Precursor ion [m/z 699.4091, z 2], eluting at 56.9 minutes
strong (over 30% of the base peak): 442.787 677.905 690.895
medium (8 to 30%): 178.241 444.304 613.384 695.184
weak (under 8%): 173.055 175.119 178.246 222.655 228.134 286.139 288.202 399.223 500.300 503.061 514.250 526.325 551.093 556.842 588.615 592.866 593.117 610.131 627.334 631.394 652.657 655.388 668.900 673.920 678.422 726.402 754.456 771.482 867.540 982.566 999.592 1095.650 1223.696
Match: (carb)-EIIDLVLDRIR - probable
Modified residues: carbamylation on the N-terminus | Elemental formula: C61H108N18O19 | Theoretical neutral mass: 1396.8038 Da | Intensity explained: 63% | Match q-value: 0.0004 | Observed mass: 1396.804 Da | Residues the ladder does not order: L7-D8
What each peak is:
m/z 173.055: b(1)
m/z 175.119: y(1)
m/z 286.139: b(2)
m/z 288.202: y(2)
m/z 399.223: b(3)
m/z 442.787: y(7)(2+)
m/z 444.304: y(3)
m/z 500.300: y(8)(2+)
m/z 514.250: b(4)
m/z 556.842: y(9)(2+)
m/z 613.384: y(10)(2+)
m/z 627.334: b(5)
m/z 655.388: y(5)-NH3
m/z 690.895: precursor-NH3(2+)
m/z 726.402: b(6)
m/z 754.456: y(6)-NH3
m/z 771.482: y(6)
m/z 867.540: y(7)-NH3
m/z 982.566: y(8)-NH3
m/z 999.592: y(8)
m/z 1095.650: y(9)-NH3
m/z 1223.696: b(10)

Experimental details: Organism of origin: Homo sapiens. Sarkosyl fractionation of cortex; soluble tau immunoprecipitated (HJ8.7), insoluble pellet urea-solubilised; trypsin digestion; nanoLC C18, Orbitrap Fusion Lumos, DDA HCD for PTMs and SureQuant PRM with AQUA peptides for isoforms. Conditions of this sample: material: post mortem brain cortex. Protease: trypsin. Spectra were acquired by HCD fragmentation; the instrument was Orbitrap Fusion Lumos.